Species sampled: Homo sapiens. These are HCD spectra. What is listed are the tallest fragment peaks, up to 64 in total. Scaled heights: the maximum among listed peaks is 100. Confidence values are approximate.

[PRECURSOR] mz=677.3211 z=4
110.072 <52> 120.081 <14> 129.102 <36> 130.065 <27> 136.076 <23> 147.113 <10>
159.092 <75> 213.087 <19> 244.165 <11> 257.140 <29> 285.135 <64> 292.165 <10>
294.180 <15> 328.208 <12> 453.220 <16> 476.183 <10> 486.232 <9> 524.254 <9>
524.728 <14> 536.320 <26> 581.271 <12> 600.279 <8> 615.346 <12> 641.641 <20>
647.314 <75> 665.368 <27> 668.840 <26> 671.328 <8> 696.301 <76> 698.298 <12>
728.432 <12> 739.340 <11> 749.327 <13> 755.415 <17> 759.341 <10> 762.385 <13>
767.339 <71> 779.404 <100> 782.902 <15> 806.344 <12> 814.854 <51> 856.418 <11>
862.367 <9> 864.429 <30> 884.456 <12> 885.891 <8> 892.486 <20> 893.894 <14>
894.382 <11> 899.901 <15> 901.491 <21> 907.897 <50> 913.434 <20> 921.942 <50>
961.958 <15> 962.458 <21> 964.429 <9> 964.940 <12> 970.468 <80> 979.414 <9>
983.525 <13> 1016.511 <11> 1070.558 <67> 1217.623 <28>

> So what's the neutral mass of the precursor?
Neutral mass: 2705.255 Da; formula: (m/z − 1.00728) × 4.

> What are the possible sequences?
KYTMGDAPDYDRSQWLN[+0.9840]EKFKL
Reliability: 0.90
Close rivals: nothing close

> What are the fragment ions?
120.081 is immonium F | 136.076 is immonium Y | 159.092 is immonium W | 213.087 is int. PD | 292.165 is b2 | 524.254 is b4 | 581.271 is b5 | 647.314 is y15+++ | 696.301 is b6 | 698.298 is b12-H2O++ | 739.340 is a7 | 749.327 is b7-H2O | 762.385 is y6-NH3 | 767.339 is b7 | 782.902 is y12++ | 806.344 is b14-NH3++ | 814.854 is b14++ | 864.429 is y13++ | 907.897 is b15++ | 913.434 is y14-NH3++ | 921.942 is y14++ | 961.958 is y15-NH3++ | 962.458 is y15-NH3++ iso1 | 964.429 is b16++ | 970.468 is y15++ | 979.414 is b9

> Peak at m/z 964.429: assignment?
The peak at m/z 964.429 comes from b16++, that is, the first 16 residues (KYTMGDAPDYDRSQWL), charge 2+.